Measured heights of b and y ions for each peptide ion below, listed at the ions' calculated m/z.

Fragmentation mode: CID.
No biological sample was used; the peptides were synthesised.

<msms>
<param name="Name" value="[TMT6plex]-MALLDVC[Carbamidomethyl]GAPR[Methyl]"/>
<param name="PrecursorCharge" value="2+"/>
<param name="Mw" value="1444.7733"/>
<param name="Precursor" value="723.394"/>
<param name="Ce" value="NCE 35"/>
<m_z>673.345 773.443 545.332 432.248 361.211 658.416 788.372 901.456 1085.577 574.277 1014.540 1160.600 872.511 414.246 286.187 287.642 1089.563 1032.542 357.224 543.292 507.774 1257.653</m_z>
<intensity>100 98 39 34 25 24 21 19 18 12 11 11 10 8 5 5 5 4 3 3 1 1</intensity>
<ann>"y6" "b5" "b3" "b2" "b1" "b4" "y7" "y8" "y10" "y5" "y9" "b9" "b6" "y4" "y2" "y5++" "b8" "b7" "y3" "y10++" "y9++" "b10"</ann>
</msms>

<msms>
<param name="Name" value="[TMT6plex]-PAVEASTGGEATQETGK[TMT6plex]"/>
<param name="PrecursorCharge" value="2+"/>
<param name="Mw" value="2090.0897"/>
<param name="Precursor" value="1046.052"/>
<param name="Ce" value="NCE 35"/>
<m_z>626.371 1465.733 963.531 1206.616 1394.696 697.408 1128.573 497.328 534.345 1594.776 1307.664 398.260 784.440 892.494 1199.611 1149.595 1557.759 885.488 942.509 999.531 663.387 791.446 433.297 1693.844 1300.658 1092.573 1428.717 1658.807 376.276 1715.828 1764.881 654.336</m_z>
<intensity>100 71 67 67 63 60 58 52 50 49 44 43 38 37 33 32 32 25 25 22 21 21 20 20 17 15 14 12 9 6 6 1</intensity>
<ann>"b4" "y13" "y7" "y10" "y12" "b5" "b10" "b3" "y3" "y14" "y11" "b2" "b6" "y6" "b11" "y9" "b14" "b7" "b8" "b9" "y4" "y5" "y2" "y15" "b12" "y8" "b13" "b15" "y1" "b16" "y16" "y11++"</ann>
</msms>

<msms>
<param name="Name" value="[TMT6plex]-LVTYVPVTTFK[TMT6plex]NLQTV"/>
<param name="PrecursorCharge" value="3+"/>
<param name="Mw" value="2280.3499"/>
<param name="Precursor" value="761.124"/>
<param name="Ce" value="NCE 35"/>
<m_z>968.090 854.526 1032.119 805.502 911.548 738.935 574.320 706.434 543.370 690.408 1001.623 640.874 931.577 970.059 343.254 347.193 442.323 1078.646 1102.671 539.827 590.350 1179.693</m_z>
<intensity>100 70 54 24 24 9 7 7 6 6 6 4 4 4 3 3 3 3 3 1 1 1</intensity>
<ann>"b13++" "b11++" "b14++" "b5" "b12++" "y11++" "y5" "b4" "b3" "y10++" "b7" "y9++" "y6" "y15++" "b1" "y3" "b2" "y7" "b8" "y7++" "y8++" "y8"</ann>
</msms>

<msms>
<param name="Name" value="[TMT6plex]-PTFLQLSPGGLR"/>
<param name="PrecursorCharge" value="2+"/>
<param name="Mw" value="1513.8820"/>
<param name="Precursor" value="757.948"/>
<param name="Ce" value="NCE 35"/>
<m_z>1016.598 816.482 929.566 940.557 827.473 575.339 499.299 586.331 688.423 699.415 1087.626 1188.674 428.271 1340.778 1170.672 1227.693 345.224 402.246 288.203 327.223</m_z>
<intensity>100 76 60 56 47 46 44 44 44 39 36 21 20 20 8 8 4 3 2 1</intensity>
<ann>"b7" "b5" "b6" "y9" "y8" "b3" "y5" "y6" "b4" "y7" "y10" "y11" "b2" "b11" "b9" "b10" "y3" "y4" "y2" "b1"</ann>
</msms>

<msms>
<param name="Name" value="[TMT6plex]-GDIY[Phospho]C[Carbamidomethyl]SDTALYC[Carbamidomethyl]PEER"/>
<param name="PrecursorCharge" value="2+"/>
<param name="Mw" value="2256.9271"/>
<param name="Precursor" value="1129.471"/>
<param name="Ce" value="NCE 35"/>
<m_z>1138.520 1120.422 690.288 853.351 966.435 1405.591 1568.654 530.257 402.219 1037.472 1728.685 1856.723 1292.507 758.332 918.363 1340.579 1500.609 1253.547 1743.639 515.303 1954.780 1005.395 1221.470 872.323 928.865 1971.750 433.204 627.277 986.379</m_z>
<intensity>100 76 58 57 57 48 46 40 33 26 25 23 17 15 14 14 13 12 12 11 11 10 7 6 4 4 2 1 1</intensity>
<ann>"y9" "b7" "y5" "y6" "y7" "b10" "b11" "y4" "b2" "y8" "b12" "y14" "b9" "b4" "b5" "y11" "y12" "y10" "y13" "b3" "b14" "b6" "b8" "y13++" "y14++" "y15" "y3" "y10++" "y15++"</ann>
</msms>

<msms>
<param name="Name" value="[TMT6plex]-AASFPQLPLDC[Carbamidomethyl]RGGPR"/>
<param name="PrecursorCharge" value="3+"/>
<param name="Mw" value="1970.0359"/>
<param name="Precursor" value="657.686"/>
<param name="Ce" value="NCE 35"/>
<m_z>606.345 831.456 1269.704 835.925 514.259 944.540 800.407 898.969 386.215 683.356 702.346 703.398 570.801 459.276 1027.510 372.244 793.422 301.207 850.443 272.172 329.193 409.190 542.316 756.891 817.373 821.932 1140.594 1154.677 1268.653</m_z>
<intensity>100 65 60 51 44 42 40 35 28 28 26 23 21 19 16 14 14 12 9 7 7 7 7 7 7 7 5 2 2</intensity>
<ann>"b4" "b6" "b10" "y15++" "y9++" "b7" "y14++" "b15++" "y4" "y12++" "y6" "b5" "y10++" "b3" "y9" "b2" "b12++" "b1" "b14++" "y2" "y3" "y7++" "y5" "y13++" "y7" "b13++" "y10" "b9" "y11"</ann>
</msms>

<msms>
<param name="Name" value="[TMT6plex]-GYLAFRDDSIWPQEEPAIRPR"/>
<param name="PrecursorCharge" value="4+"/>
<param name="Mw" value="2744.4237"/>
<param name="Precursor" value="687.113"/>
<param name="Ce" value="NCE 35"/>
<m_z>777.401 355.227 584.303 1018.999 954.478 655.669 709.447 789.923 596.825 419.748 627.819 889.957 526.790 634.376 728.371 820.420 825.427 847.436 857.778 904.950 484.270 825.927 838.489 541.357 612.394 781.445 272.172 563.339 469.276 1553.795 746.407 766.066 967.532 1367.716 548.299 565.293 603.636 428.273 450.255 460.246 1103.044 1167.600 271.182 704.692 937.546 1095.591 1192.643 306.701 497.940 1052.573 1159.586 1237.637</m_z>
<intensity>100 86 82 49 46 35 33 32 28 26 22 18 17 16 15 14 12 12 12 12 11 11 11 10 9 8 7 7 6 6 5 5 5 5 4 4 4 3 3 3 3 3 2 2 2 2 2 1 1 1 1 1</intensity>
<ann>"b11++" "y6++" "b8++" "b15++" "b14++" "y16+++" "y6" "y13++" "y10++" "y7++" "b9++" "b13++" "b7++" "b4" "y18+++" "y20+++" "b19+++" "y14++" "b20+++" "y15++" "y8++" "b12++" "y7" "y4" "y5" "b5" "y2" "b3" "b6++" "b11" "y12++" "y19+++" "y8" "b10" "y9++" "y14+++" "y15+++" "y3" "b2" "y11+++" "b17++" "b8" "y4++" "y17+++" "b6" "y9" "y10" "y5++" "y12+++" "b7" "b18++" "b19++"</ann>
</msms>

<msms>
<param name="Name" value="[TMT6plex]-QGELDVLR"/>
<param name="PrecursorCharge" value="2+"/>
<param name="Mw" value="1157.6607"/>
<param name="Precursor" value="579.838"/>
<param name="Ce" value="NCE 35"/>
<m_z>772.404 387.271 871.472 544.293 984.556 801.446 615.382 175.119 358.229 657.377 288.203 415.250 502.298 744.425</m_z>
<intensity>100 85 19 18 16 14 13 9 9 4 2 2 2 1</intensity>
<ann>"b5" "y3" "b6" "b3" "b7" "y7" "y5" "y1" "b1" "b4" "y2" "b2" "y4" "y6"</ann>
</msms>

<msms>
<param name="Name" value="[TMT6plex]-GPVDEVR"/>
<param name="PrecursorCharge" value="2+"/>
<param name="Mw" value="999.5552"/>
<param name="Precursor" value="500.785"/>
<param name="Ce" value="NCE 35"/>
<m_z>727.382 598.340 617.325 274.187 403.230 483.313 357.693 826.451 175.119 714.378 287.192 518.257 384.244 259.632 309.166</m_z>
<intensity>100 83 80 77 43 39 17 13 12 8 6 4 3 2 1</intensity>
<ann>"b5" "b4" "y5" "y2" "y3" "b3" "y6++" "b6" "y1" "y6" "b1" "y4" "b2" "y4++" "y5++"</ann>
</msms>

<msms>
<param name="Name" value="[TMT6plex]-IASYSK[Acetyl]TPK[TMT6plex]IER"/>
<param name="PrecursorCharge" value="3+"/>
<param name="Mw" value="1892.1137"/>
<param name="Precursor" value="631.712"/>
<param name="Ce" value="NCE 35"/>
<m_z>775.941 860.008 740.422 871.556 738.945 436.282 615.374 751.419 343.254 795.487 664.387 501.323 972.604 414.291 921.524 1022.572 696.906 486.806 511.790 571.858 774.503 417.246 560.316 1229.741 387.755 1142.709 304.162 461.266 1392.805</m_z>
<intensity>100 85 34 30 26 24 24 21 19 19 16 14 14 13 12 11 10 9 9 9 7 5 4 4 3 3 2 2 2</intensity>
<ann>"y11++" "b11++" "y10++" "y5" "b9++" "y5++" "y8++" "b5" "b1" "b10++" "b4" "b3" "y6" "b2" "b6" "b7" "y9++" "y6++" "b7++" "y7++" "y4" "y3" "b8++" "y8" "y4++" "y7" "y2" "b6++" "y9"</ann>
</msms>